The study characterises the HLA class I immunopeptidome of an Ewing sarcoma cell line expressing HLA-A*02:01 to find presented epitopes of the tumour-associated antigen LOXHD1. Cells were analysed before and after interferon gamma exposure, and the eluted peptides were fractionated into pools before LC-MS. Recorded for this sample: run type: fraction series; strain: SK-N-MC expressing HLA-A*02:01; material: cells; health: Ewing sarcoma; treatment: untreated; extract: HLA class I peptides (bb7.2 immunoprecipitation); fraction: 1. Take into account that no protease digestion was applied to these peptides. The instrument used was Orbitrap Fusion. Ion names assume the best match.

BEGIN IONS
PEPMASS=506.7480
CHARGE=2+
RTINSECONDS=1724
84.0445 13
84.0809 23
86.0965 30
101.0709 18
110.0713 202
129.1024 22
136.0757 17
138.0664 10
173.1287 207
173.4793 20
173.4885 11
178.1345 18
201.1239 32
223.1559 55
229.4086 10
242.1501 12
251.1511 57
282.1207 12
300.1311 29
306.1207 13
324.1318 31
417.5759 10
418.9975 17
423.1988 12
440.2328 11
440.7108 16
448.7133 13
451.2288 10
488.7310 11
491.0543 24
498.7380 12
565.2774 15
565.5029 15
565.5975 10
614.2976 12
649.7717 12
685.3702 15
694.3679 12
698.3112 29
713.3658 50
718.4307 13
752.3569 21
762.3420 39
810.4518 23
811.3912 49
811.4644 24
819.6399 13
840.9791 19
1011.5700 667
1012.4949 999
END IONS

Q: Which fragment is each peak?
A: 300.13 -> y3; 762.34 -> y7; 251.15 -> b2; 451.23 -> b4; 614.30 -> b5; 713.37 -> b6; 282.12 -> y3-H2O; 223.16 -> a2; 685.37 -> a6; 1012.49 -> prec; 84.04 -> immonium E-H2O; 86.10 -> immonium L/I; 110.07 -> immonium H; 136.08 -> immonium Y

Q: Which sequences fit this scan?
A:
  HLAEYVHGS | 98%

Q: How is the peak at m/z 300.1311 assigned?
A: m/z 300.1311 is y3: the last 3 residues (HGS), charge 1+.

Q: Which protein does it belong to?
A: Tripartite motif-containing protein 44 (TRIM44, Q96DX7), residues 56 to 64.